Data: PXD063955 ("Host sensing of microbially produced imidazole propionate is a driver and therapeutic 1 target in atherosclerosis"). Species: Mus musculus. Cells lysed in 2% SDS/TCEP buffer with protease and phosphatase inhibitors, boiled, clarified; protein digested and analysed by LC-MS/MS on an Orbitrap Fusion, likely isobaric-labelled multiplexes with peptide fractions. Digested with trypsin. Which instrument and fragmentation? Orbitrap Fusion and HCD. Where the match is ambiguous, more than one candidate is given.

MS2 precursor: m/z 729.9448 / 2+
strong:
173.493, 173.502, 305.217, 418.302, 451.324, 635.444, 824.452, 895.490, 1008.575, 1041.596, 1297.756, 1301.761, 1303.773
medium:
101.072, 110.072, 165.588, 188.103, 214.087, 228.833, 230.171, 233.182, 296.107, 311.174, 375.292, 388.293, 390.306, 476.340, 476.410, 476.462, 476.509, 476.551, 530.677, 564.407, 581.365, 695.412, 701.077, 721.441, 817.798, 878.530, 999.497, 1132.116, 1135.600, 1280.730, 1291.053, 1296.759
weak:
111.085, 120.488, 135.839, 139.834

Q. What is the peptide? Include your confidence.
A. (+304.21)-IYNEALK(+304.21) - high

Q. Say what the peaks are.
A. 305.217 intact tag | 390.306 a1+ | 418.302 b1+ | 451.324 y1+ | 564.407 y2+ | 581.365 b2+ | 635.444 y3+ | 695.412 b3+ | 721.441 prec-NH3++ | 824.452 b4+ | 878.530 y5+ | 895.490 b5+ | 1008.575 b6+ | 1041.596 y6+